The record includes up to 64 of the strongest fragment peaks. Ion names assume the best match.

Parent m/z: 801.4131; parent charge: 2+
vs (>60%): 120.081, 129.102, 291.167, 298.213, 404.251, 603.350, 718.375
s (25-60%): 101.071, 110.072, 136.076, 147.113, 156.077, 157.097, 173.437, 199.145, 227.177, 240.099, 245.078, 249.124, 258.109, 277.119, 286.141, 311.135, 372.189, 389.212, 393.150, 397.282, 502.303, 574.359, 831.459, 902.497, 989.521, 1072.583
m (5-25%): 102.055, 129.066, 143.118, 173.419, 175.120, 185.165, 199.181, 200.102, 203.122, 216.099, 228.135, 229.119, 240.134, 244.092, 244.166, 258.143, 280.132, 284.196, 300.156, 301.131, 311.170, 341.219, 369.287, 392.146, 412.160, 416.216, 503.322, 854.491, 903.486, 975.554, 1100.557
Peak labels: a2 (129.102), y6 (718.375), y5 (603.350), y3 (389.212), y9 (989.521), b2 (157.097), y8 (902.497), y1 (147.113), y7 (831.459), y3-NH3 (372.189), y4 (502.303), b3 (286.141), Imm-Q (101.071), Imm-E (102.055), internal-AID (300.156), a3 (258.143), y10-NH3 (1100.557)
Best match: GVEQAQSAIDTLNQK [confident]
PTMs: none | Calculated monoisotopic mass: 1600.8057 Da | Explained intensity: 32% | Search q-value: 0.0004 | Neutral mass: 1600.812 Da | Order not fixed by the main ion series: G1-V2, Q4-Q6, N13-Q14

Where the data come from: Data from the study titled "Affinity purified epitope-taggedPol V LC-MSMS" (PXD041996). Sample species: Arabidopsis thaliana. Sample conditions: strain: T87 cell line; material: cultured cells; genotype: stably expressing 3xFLAG-10xHis-NRPE1 and GFP; extract: anti-FLAG affinity purified Pol V complex; medium: JPL3 medium. The proteins underwent trypsin digestion. The peptide ions were fragmented by HCD; the mass spectrometer was Q Exactive.